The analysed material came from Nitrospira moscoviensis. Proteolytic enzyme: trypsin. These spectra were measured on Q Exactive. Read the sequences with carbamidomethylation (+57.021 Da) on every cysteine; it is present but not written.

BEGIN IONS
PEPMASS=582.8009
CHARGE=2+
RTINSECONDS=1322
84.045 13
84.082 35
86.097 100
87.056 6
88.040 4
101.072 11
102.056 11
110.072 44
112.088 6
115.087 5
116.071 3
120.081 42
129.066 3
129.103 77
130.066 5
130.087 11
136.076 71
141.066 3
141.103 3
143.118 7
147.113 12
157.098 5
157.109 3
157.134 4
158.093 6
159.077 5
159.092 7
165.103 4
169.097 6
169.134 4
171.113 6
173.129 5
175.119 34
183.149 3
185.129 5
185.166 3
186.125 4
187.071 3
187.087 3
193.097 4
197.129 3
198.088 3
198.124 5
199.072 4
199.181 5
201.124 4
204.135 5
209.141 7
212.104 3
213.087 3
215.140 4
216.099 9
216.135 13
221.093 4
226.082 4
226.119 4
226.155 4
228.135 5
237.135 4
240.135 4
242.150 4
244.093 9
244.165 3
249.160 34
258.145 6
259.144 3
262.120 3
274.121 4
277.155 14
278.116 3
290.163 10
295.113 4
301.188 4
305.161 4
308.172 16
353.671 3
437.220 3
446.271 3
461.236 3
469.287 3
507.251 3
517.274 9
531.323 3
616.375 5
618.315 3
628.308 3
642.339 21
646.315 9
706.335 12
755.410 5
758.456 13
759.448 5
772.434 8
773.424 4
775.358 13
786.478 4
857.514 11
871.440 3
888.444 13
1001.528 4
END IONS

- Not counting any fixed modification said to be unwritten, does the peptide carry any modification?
  The answer is no.

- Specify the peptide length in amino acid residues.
  It has 10 residues.

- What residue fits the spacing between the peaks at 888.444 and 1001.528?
  The spacing of 113.084 matches leucine or isoleucine (L/I), whose residue mass is 113.084.

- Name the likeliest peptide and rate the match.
  1) YLIEEGGIDR, firm, 99%

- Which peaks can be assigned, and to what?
  imm E-H2O at 84.045; imm L/I at 86.097; imm D at 88.040; imm E at 102.056; imm R-NH3 at 112.088; imm Y at 136.076; y1-H2O at 157.109; y1-NH3 at 158.093; y1 at 175.119; int(EGG-H2O) at 226.082; int(GGI) at 228.135; int(EGG) at 244.093; a2 at 249.160; b2 at 277.155; y5 at 517.274; y6-H2O at 628.308; y6 at 646.315; y7 at 775.358; y8 at 888.444; y9 at 1001.528

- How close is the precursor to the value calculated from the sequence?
  By calculation the m/z is 582.7984, which means an error of +4.3 ppm.